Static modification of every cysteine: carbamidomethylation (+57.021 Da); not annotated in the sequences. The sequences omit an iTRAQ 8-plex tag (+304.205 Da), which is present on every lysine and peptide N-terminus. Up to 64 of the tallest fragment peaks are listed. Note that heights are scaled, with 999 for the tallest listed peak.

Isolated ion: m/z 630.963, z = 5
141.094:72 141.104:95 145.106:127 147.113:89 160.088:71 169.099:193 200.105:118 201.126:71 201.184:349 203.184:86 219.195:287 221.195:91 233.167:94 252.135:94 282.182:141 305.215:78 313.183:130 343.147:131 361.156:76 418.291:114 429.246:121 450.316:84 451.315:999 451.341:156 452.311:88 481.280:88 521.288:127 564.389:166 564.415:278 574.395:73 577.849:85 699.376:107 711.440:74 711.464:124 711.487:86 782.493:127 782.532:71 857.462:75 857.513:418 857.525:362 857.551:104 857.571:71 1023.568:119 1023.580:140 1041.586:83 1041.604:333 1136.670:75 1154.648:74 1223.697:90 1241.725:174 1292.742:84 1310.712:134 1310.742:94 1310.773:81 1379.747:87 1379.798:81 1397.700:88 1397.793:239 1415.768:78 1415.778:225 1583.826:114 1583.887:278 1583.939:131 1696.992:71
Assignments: internal-PAL 282.182, intact tag 305.215, internal-LCS 361.156, b1 418.291, y1 451.315, internal-PALAQ 481.280, b2 574.395, b8^2+ 577.849, b11-18^2+ 699.376, y3 711.464, y4 782.493, b5 857.513, b7-18 1023.580, b7 1041.604, b8-18 1136.670, b9-18 1223.697, b9 1241.725, b10-18 1310.742, b11-18 1397.793, b11 1415.778, b13 1583.887
Possible sequences:
* IRPADPSISSSPALAQLCSLAFIK: good
Mods: only the fixed ones
Theoretical neutral mass: 3149.7732 Da
Intensity explained: 44%
Bond coverage: 11 of 23
Neutral mass: 3149.779 Da
Order not fixed by the main ion series: P3-D5, P6-S7, P12-A13, L14-L20, F22-I23

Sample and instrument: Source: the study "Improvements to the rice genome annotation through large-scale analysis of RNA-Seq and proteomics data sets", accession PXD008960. Organism of origin: Oryza sativa. Cleavage enzyme: trypsin.